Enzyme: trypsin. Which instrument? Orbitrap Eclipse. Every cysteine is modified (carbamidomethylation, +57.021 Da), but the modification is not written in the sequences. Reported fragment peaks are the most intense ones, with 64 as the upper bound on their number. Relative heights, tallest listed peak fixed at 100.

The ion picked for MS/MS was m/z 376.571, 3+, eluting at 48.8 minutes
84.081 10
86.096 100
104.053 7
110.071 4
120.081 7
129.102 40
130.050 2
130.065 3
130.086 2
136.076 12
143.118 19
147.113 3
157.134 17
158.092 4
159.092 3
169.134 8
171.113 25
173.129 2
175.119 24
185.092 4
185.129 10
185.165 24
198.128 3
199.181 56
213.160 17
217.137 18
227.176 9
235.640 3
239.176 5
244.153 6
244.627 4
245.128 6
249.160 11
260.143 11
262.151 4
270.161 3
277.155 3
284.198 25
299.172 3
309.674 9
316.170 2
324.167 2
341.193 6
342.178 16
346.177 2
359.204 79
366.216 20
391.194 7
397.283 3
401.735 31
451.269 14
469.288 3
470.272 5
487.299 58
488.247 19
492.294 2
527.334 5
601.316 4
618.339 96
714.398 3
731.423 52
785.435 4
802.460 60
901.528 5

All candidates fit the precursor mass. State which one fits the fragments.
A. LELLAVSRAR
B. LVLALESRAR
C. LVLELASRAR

B: LVLALESRAR. Compare the matched b and y ions: 1 for A, 9 for B and 4 for C.

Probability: 90%
Identified fragments: [(175.119, "y1 +R"), (618.339, "y5"), (309.674, "y5++"), (731.423, "y6 +L"), (366.216, "y6++"), (802.460, "y7 +A"), (401.735, "y7++"), (213.160, "b2 +LV"), (397.283, "b4 +LA"), (158.092, "y1-NH3"), (601.316, "y5-NH3"), (714.398, "y6-NH3"), (785.435, "y7-NH3"), (185.165, "a2"), (157.134, "internal-LA-CO"), (185.129, "internal-LA"), (284.198, "internal-VLA"), (86.096, "immonium L/I")]